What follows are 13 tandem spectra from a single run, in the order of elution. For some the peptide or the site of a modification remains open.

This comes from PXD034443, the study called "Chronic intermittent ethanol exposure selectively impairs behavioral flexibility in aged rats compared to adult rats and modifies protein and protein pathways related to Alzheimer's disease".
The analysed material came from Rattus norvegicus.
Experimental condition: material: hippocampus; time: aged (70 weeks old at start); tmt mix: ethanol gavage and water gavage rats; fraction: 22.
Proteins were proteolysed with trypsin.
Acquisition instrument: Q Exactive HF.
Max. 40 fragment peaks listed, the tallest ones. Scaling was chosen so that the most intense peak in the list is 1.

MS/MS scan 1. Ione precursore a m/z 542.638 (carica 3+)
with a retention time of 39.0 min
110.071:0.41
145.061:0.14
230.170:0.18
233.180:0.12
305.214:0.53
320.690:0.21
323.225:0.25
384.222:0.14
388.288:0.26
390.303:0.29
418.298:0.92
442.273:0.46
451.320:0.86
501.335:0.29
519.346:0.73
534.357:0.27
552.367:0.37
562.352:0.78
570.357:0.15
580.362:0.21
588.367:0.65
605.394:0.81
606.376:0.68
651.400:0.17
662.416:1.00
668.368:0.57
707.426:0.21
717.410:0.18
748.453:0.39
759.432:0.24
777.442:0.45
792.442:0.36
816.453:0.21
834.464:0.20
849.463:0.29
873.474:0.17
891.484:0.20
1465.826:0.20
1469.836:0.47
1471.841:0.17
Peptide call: [+304.2071]-ITSEGGDGAT[-18.0106]K[+304.2071] (moderate)
Ions assigned:
y4 662.416
b1 418.298
y1 451.320
y3 605.394
b2 519.346
b3 606.376
b3-H2O 588.367
cleaved tag 305.214
y5 777.442
b5 792.442
a1 390.303
b6 849.463
b2-H2O 501.335
y2 534.357
y5-H2O 759.432
y6-H2O 816.453
y6 834.464
y7 891.484
b4-H2O 717.410
y7-H2O 873.474

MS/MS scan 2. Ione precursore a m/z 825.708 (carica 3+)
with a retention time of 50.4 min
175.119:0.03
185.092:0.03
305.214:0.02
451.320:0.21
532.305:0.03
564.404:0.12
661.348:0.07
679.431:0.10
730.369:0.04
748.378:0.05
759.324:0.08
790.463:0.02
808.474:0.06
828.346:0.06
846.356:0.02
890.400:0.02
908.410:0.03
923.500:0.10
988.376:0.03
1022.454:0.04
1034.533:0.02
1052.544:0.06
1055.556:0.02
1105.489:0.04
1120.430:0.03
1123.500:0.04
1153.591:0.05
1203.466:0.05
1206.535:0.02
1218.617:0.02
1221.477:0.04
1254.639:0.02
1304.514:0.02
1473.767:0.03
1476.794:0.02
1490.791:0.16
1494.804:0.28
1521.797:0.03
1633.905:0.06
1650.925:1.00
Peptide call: [+304.2071]-GS[+79.9663]TESC[+57.0215]NTTTEDEDLK[+304.2071] (moderate); [+304.2071]-GST[+79.9663]ESC[+57.0215]NTTTEDEDLK[+304.2071] (very low)
The fragments leave the site open.
Ions assigned (top candidate):
y1 451.320
y2 564.404
y3 679.431
y5 923.500
b4 759.324
b4-H3PO4 661.348
y4 808.474
b5-H2O 828.346
y6 1052.544
b5-H3PO4 748.378
y7 1153.591
b8-H2O 1203.466
b7-H3PO4 1022.454
b8 1221.477
b8-H3PO4 1123.500
b6-H3PO4 908.410
b7 1120.430
b6-H2O 988.376
b3-H3PO4 532.305
cleaved tag 305.214
b5 846.356
y6-H2O 1034.533
y8 1254.639
b9-H2O 1304.514
y4-H2O 790.463

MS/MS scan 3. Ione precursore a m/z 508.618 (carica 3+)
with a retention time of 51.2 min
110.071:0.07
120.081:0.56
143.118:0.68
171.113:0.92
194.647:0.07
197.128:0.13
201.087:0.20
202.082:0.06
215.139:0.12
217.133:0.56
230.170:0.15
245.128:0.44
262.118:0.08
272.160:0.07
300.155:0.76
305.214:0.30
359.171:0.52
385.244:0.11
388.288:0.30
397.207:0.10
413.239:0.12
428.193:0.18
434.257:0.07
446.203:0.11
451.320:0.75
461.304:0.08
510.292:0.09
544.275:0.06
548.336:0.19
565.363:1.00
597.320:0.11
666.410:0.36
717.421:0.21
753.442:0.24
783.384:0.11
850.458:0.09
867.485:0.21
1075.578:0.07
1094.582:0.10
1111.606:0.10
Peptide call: VAEIPFNSTNK[+304.2071] (very high)
Ions assigned:
y2 565.363
b2 171.113
b3 300.155
y1 451.320
a2 143.118
immonium F 120.081
int. PF-CO 217.133
int. PFN 359.171
int. PF 245.128
y3 666.410
cleaved tag 305.214
y4 753.442
y5 867.485
int. AE 201.087
y2-NH3 548.336
b4 413.239
int. PFNS 446.203
a4 385.244
y7-NH3 1094.582
y7 1111.606
y5-NH3 850.458
b5 510.292
int. FN 262.118
a3 272.160
int. NS 202.082

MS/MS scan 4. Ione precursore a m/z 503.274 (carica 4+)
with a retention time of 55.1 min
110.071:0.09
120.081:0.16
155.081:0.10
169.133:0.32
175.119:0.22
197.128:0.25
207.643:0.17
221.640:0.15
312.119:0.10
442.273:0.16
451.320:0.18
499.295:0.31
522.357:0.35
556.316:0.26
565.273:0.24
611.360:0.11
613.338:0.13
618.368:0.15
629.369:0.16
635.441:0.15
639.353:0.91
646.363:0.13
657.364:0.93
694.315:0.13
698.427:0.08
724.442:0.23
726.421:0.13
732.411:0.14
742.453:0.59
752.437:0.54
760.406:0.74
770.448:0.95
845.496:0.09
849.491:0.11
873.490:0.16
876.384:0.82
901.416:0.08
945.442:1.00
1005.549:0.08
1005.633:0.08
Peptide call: [+304.2071]-HGGTIPVVPT[-18.0106]AEFQDR (high)
Ions assigned:
y8 945.442
b5 770.448
b4 657.364
b4-H2O 639.353
a5 742.453
b5-H2O 752.437
int. PV-CO 169.133
b2 499.295
b3 556.316
int. PV 197.128
y4 565.273
y1 175.119
immonium F 120.081
b1 442.273
a4 629.369
b1^2 221.640
y5 694.315
b6-H2O 849.491
int. T[-18.0106]A 155.081
immonium H 110.071

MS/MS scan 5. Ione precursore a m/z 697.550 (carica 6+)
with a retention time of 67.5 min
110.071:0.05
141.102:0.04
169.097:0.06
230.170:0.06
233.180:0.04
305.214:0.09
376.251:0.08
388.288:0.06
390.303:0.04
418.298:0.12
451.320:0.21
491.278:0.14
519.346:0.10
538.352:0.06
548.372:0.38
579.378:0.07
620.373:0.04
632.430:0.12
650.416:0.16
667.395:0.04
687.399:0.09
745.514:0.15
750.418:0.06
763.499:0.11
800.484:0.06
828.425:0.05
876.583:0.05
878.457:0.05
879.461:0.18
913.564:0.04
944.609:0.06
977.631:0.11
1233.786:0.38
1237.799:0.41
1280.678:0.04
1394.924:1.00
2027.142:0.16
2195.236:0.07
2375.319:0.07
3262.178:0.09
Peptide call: [+304.2071]-ADPVLLNN[+0.9840]HSNLK[+304.2071]PAPTVPAAPSSPDTTSEPK[+304.2071] isolated at M+1 (very low); [+304.2071]-ADPVLLN[+0.9840]NHSNLK[+304.2071]PAPTVPAAPSSPDTTSEPK[+304.2071] isolated at M+1 (very low); [+304.2071]-ADPVLLNNHSN[+0.9840]LK[+304.2071]PAPTVPAAPSSPDTTSEPK[+304.2071] isolated at M+1 (very low)
Ions assigned (top candidate):
y2 548.372
y1 451.320
b2 491.278
b4 687.399
cleaved tag 305.214
b1 376.251
b17-NH3 2375.319
b5 800.484
immonium H 110.071
b6 913.564

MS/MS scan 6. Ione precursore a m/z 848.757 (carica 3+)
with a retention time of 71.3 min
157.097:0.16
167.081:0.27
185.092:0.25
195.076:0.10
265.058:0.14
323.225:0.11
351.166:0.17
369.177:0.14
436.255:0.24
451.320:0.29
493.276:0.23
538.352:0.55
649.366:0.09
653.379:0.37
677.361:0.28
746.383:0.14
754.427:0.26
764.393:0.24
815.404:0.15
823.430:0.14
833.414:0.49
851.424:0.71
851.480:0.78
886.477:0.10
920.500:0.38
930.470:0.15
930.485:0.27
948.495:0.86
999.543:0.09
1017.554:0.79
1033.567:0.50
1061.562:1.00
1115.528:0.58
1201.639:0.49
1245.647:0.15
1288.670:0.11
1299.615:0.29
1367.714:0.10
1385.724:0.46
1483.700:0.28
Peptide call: [+304.2071]-MGPSSSPIPSPSPS[+79.9663]PTDSK[+304.2071] (very high)
Ions assigned:
b8 1061.562
y7-H3PO4 1017.554
y5 851.480
b6 851.424
y7 1115.528
y2 538.352
a8 1033.567
y9-H3PO4 1201.639
b6-H2O 833.414
y11-H3PO4 1385.724
y6-H3PO4 920.500
y3 653.379
y1 451.320
y9 1299.615
y11 1483.700
b4 677.361
int. PS-H2O 167.081
y4 754.427
int. PS 185.092
b1 436.255
b5 764.393
b2 493.276
int. PS-CO 157.097
b7-H2O 930.470
b10 1245.647
a6 823.430
b5-H2O 746.383
int. PSPS 369.177
int. PS[+79.9663] 265.058
y10-H3PO4 1288.670
a4 649.366

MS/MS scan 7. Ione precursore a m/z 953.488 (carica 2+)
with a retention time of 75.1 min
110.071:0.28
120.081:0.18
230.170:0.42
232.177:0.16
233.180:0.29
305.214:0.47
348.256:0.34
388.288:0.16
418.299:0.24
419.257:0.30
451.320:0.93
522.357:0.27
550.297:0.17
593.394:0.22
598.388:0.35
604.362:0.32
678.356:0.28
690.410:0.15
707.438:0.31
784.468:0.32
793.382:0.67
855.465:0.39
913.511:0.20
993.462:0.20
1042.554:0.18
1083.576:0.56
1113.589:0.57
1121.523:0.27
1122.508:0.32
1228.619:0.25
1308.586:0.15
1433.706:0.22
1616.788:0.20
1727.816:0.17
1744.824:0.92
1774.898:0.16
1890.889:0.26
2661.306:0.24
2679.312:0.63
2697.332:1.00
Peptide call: [+304.2071]-NMQN[+0.9840]AEEWFK[+304.2071] (very high)
Ions assigned:
y1 451.320
b4 793.382
y6 1113.589
cleaved tag 305.214
y2 598.388
b7 1122.508
y3 784.468
b1 419.257
b3 678.356
y7 1228.619
y4 913.511
b6 993.462
immonium F 120.081
y5 1042.554
b2 550.297
b8 1308.586

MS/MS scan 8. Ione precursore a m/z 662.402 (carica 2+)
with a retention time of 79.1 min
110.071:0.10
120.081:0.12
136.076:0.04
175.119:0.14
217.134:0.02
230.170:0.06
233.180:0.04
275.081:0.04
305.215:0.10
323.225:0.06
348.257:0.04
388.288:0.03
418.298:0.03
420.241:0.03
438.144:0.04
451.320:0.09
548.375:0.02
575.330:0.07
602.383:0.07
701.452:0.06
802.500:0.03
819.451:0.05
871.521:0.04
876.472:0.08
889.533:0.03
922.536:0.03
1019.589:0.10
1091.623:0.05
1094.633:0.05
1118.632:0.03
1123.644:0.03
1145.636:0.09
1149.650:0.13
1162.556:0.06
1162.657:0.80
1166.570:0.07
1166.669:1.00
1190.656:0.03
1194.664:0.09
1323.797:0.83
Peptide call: [+304.2071]-PSLVTSFIR (high)
Ions assigned:
precursor 1323.797
y1 175.119
immonium F 120.081
cleaved tag 305.215
b3 602.383
b4 701.452
b6-H2O 871.521
b6 889.533
y8 922.536
b5 802.500

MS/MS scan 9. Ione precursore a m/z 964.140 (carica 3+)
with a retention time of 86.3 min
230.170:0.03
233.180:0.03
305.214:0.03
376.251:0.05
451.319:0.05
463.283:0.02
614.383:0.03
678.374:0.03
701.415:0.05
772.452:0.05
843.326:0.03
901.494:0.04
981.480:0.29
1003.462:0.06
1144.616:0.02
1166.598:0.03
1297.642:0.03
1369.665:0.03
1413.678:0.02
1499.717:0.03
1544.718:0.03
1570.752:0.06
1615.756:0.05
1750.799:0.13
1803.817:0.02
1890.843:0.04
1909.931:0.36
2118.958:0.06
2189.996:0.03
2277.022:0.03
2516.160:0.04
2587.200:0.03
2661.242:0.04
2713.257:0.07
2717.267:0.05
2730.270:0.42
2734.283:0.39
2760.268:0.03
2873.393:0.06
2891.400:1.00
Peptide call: [+304.2071]-ASSQSTDPLEAMAMGSVEASYK[+304.2071] and a sodium ion in place of a proton (+21.982 Da), position not fixed by the fragments (high)
Ions assigned:
y15 1909.931
b7 981.480
b18 2118.958
y4 772.452
y1 451.319
b1 376.251
b13 1615.756
y3 701.415
b16 1890.843
y5 901.494
b12 1544.718
b4 678.374
y2 614.383
b19 2189.996
cleaved tag 305.214
b20 2277.022
b11 1413.678
b2 463.283
b15 1803.817
y8 1144.616

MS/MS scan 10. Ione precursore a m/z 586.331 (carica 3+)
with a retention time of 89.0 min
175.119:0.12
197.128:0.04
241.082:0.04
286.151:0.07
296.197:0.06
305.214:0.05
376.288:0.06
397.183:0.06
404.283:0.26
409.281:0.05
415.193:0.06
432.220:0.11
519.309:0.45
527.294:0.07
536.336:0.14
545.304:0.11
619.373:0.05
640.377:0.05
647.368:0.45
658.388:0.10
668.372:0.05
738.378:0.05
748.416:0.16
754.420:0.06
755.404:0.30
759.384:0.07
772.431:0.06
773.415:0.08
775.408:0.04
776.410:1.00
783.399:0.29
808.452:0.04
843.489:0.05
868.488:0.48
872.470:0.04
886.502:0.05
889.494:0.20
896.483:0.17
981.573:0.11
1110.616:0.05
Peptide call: [+304.2071]-VDQEIIN[-17.0265]IIQER (moderate)
Ions assigned:
b4 776.410
y7 868.488
b2 519.309
b3 647.368
y6 755.404
b1 404.283
b5 889.494
a4 748.416
y1 175.119
y3 432.220
y8 981.573
y4 545.304
y5 658.388
y4-H2O 527.294
b4-NH3 759.384
y2-H2O 286.151
y3-NH3 415.193
a1 376.288
y5-H2O 640.377
cleaved tag 305.214
a3 619.373
y9 1110.616
y6-NH3 738.378
b5-NH3 872.470

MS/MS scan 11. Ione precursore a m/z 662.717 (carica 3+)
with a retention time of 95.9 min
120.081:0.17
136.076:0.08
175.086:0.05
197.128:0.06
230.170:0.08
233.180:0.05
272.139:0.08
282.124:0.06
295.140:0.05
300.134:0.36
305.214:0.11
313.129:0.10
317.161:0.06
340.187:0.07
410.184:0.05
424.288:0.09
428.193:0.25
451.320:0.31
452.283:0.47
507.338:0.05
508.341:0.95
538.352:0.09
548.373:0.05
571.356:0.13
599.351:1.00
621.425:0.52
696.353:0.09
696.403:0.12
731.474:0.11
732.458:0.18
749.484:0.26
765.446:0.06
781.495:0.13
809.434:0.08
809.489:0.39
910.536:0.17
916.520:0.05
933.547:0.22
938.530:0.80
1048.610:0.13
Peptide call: [+304.2071]-FFPLEPW[+15.9949]QIGK[+304.2071] (low); [+304.2071]-FFPLEP[+15.9949]WQIGK[+304.2071] (very low)
The fragments leave the site open.
Ions assigned (top candidate):
b2 599.351
y2 508.341
b5 938.530
y3 621.425
b1 452.283
b4 809.489
int. PW[+15.9949] 300.134
y1 451.320
y4 749.484
int. PW[+15.9949]Q 428.193
y4-NH3 732.458
immonium F 120.081
a5 910.536
a2 571.356
a4 781.495
y6 1048.610
b3 696.403
cleaved tag 305.214
y4-H2O 731.474
a1 424.288
int. PW[+15.9949]-CO 272.139
int. PLE 340.187

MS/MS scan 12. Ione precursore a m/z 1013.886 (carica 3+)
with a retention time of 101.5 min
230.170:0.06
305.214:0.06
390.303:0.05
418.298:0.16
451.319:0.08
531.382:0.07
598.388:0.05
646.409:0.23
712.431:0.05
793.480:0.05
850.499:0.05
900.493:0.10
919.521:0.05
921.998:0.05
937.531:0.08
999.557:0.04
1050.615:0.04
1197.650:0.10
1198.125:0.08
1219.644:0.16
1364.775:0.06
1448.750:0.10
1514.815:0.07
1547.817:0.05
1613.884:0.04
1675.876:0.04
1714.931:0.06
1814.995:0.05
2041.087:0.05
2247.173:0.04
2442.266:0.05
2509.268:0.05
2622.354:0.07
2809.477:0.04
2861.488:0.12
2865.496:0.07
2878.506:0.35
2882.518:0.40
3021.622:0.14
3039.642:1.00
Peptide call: not identified

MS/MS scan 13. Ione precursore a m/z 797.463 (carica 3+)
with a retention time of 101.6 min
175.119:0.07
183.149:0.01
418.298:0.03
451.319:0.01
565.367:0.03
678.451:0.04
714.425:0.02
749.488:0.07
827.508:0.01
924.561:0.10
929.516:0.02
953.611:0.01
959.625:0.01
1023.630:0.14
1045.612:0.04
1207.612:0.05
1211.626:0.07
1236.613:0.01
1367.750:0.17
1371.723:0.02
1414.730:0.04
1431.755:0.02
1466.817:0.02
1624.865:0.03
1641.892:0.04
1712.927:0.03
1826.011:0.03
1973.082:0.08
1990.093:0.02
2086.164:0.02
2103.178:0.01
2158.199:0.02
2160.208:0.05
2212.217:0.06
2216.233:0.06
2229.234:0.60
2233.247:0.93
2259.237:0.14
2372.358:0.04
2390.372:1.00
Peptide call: [+304.2071]-LFLAPLPSSDVPLGQQLLR and a sodium ion in place of a proton (+21.982 Da), position not fixed by the fragments (high)
Ions assigned:
precursor 2390.372
b10 1367.750
y9 1023.630
y8 924.561
y18 1973.082
b4 749.488
y1 175.119
y15 1641.892
b3 678.451
y13-NH3 1414.730
b2 565.367
b1 418.298
y15-NH3 1624.865
y16 1712.927
y17 1826.011
b17-NH3 2086.164
y13 1431.755
y6 714.425
b16 1990.093
b11 1466.817
b6 959.625
b17 2103.178
y7 827.508